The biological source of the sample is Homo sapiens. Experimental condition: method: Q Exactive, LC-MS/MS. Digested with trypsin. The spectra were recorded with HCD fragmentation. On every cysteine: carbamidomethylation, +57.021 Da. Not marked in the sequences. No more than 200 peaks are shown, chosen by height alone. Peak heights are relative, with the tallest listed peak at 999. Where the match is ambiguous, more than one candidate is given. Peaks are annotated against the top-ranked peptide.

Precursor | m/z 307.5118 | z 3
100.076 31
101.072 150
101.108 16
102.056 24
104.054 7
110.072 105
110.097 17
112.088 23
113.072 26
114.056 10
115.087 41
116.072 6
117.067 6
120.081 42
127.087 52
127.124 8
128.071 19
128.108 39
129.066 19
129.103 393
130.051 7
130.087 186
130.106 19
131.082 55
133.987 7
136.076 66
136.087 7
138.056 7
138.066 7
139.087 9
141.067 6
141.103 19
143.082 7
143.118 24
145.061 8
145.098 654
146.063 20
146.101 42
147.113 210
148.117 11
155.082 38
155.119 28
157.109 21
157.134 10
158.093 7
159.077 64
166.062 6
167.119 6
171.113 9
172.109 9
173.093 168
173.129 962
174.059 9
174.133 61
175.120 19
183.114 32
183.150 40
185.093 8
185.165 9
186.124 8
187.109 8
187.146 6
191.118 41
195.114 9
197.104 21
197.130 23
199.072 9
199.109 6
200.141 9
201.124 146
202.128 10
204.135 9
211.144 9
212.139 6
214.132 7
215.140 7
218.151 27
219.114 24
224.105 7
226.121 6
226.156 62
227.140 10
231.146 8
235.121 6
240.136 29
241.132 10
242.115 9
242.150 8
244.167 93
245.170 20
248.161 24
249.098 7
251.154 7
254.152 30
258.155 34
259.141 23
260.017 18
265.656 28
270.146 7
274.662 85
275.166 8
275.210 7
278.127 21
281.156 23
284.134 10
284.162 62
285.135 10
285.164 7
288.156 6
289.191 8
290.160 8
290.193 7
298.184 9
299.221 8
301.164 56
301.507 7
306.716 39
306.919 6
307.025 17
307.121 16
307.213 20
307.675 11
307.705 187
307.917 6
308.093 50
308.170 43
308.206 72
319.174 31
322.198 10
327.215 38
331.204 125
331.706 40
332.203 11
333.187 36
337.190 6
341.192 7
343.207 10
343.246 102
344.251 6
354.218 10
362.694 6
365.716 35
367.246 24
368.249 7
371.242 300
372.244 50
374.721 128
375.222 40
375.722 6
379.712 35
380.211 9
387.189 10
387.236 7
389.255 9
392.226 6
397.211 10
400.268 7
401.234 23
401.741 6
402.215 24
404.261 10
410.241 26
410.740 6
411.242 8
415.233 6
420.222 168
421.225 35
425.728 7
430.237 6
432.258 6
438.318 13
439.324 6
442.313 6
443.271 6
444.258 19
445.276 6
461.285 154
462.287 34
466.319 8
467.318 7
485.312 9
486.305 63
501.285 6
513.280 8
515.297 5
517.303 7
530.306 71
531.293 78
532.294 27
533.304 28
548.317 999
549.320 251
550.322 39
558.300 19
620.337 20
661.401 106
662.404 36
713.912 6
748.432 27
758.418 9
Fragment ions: [(147.113, "y1+ +K"), (248.161, "y2+ +T"), (404.261, "y3+ +R"), (461.285, "y4+ +G"), (231.146, "y4++"), (548.317, "y5+ +S"), (274.662, "y5++"), (661.401, "y6+ +L"), (331.204, "y6++"), (748.432, "y7+ +S"), (374.721, "y7++"), (410.241, "y8++ +A"), (173.093, "b2+ +TA"), (337.190, "b7++"), (129.103, "y1-H2O+"), (130.087, "y1-NH3+"), (116.072, "y2-NH3++"), (387.236, "y3-NH3+"), (443.271, "y4-H2O+"), (444.258, "y4-NH3+"), (530.306, "y5-H2O+"), (531.293, "y5-NH3+"), (265.656, "y5-H2O++"), (322.198, "y6-H2O++"), (365.716, "y7-H2O++"), (401.234, "y8-H2O++"), (155.082, "b2-H2O+"), (242.115, "b3-H2O+"), (145.098, "a2+"), (301.507, "precursor-H2O+++"), (117.067, "int(SG-CO)"), (131.082, "int(AS-CO)"), (141.067, "int(AS-H2O)"), (145.061, "int(SG)"), (159.077, "int(AS)"), (173.129, "int(SL-CO)"), (183.114, "int(SL-H2O)"), (201.124, "int(SL)"), (214.132, "int(GR)"), (258.155, "int(RT)"), (270.146, "int(SLS-H2O)"), (288.156, "int(SLS)"), (301.164, "int(SGR)"), (402.215, "int(SGRT)"), (101.108, "Imm-K"), (112.088, "Imm-R-NH3"), (130.106, "y1-H2O+ isotope"), (146.101, "a2+ isotope"), (148.117, "y1+ isotope"), (174.133, "int(SL-CO) isotope"), (202.128, "int(SL) isotope"), (275.166, "y5++ isotope"), (331.706, "y6++ isotope"), (375.222, "y7++ isotope"), (375.722, "y7++ 2nd isotope"), (410.740, "y8++ isotope"), (462.287, "y4+ isotope"), (532.294, "y5-NH3+ isotope"), (549.320, "y5+ isotope"), (550.322, "y5+ 2nd isotope"), (662.404, "y6+ isotope")]
Call: TASLSGRTK (confidence 0.99)
Modified residues: none; Elemental formula: C37H69N13O14; Precursor mass error: +5.3 ppm; Intensity explained: 63%; Bonds covered: 8 of 8; Source protein: Ethylmalonyl-CoA decarboxylase (ECHDC1, Q9NTX5); Protein positions: 14-22; Protein's organism: Homo sapiens; Neutral mass: 919.514 Da; Residues the ladder does not order: none